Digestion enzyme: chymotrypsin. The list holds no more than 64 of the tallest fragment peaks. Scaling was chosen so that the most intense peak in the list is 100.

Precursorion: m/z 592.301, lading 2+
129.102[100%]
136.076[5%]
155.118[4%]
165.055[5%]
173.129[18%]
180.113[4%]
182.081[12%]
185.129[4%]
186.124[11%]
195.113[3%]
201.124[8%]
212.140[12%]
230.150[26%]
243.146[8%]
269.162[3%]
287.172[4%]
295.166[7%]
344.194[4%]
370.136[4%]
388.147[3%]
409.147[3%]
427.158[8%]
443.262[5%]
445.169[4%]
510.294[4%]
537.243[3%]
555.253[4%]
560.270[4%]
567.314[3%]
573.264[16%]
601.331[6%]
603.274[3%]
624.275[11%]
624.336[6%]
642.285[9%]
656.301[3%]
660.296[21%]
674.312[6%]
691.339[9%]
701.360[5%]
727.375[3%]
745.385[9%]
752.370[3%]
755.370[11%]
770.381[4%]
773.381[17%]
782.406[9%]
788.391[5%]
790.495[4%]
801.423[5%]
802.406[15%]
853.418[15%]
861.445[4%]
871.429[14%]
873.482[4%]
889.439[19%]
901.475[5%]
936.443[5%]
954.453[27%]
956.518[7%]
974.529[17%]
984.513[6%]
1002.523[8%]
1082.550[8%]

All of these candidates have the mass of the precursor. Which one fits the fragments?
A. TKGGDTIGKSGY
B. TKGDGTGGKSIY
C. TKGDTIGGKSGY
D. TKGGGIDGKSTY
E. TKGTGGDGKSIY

Answer: B

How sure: almost certain, 99%
Identified fragments: 136.076 (imm(Y)), 182.081 (y1), 212.140 (b2-H2O), 230.150 (b2), 243.146 (int. GGK), 269.162 (b3-H2O), 287.172 (b3), 295.166 (y2), 344.194 (int. TGGK), 510.294 (y4), 560.270 (b6), 567.314 (y5), 624.336 (y6), 656.301 (b8-H2O), 674.312 (b8), 782.406 (y8), 802.406 (b9), 861.445 (a10), 871.429 (b10-H2O), 889.439 (b10), 936.443 (y10-H2O), 954.453 (y10), 974.529 (a11), 984.513 (b11-H2O), 1002.523 (b11), 1082.550 (y11)